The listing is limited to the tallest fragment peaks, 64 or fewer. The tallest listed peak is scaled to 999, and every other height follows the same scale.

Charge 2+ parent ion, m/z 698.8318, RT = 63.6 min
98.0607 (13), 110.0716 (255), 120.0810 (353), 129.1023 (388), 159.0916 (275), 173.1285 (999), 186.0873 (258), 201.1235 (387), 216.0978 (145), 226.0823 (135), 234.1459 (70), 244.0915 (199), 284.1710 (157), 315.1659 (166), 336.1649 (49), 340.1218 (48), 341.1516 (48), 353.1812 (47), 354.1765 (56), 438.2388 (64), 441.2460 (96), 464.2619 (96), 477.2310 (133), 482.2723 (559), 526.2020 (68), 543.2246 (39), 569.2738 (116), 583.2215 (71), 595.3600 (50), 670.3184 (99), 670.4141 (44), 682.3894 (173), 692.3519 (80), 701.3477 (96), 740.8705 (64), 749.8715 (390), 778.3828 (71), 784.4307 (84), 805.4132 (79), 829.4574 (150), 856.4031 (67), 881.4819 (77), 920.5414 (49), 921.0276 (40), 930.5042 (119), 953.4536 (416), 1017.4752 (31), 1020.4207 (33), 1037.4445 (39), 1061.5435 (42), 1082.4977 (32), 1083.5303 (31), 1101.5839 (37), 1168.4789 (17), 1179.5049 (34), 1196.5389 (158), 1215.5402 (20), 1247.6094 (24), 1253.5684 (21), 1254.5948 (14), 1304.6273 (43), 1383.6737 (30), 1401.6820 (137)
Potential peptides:
1. TVNEPWTMGFSK: 99%
Theoretical neutral mass: 1395.6493 Da | Precursor error: -0.2 ppm | Bond coverage: 8 of 11 | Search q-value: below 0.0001 | Neutral mass: 1395.649 Da | Order taken from the database: T1-V2, G9-F10, S11-K12
Fragment ions:
m/z 234.1459: y2
m/z 438.2388: y4
m/z 569.2738: y5
m/z 670.3184: y6
m/z 856.4031: y7
m/z 953.4536: y8
m/z 477.2310: y8 2+
m/z 1082.4977: y9
m/z 1196.5389: y10
m/z 201.1235: b2
m/z 315.1659: b3
m/z 129.1023: y1-H2O
m/z 1179.5049: y10-NH3
m/z 173.1285: a2
m/z 216.0978: NE-CO internal
m/z 226.0823: NE-H2O internal
m/z 244.0915: NE internal
m/z 120.0810: F immonium
m/z 159.0916: W immonium

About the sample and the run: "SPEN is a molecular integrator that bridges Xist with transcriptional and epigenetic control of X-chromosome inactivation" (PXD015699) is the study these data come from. organism=Mus musculus. The sample: material: nuclear extract; extract: GFP-trap immunoprecipitate. The proteins had been digested by trypsin. Instrument = Q Exactive HF-X; fragmentation = HCD.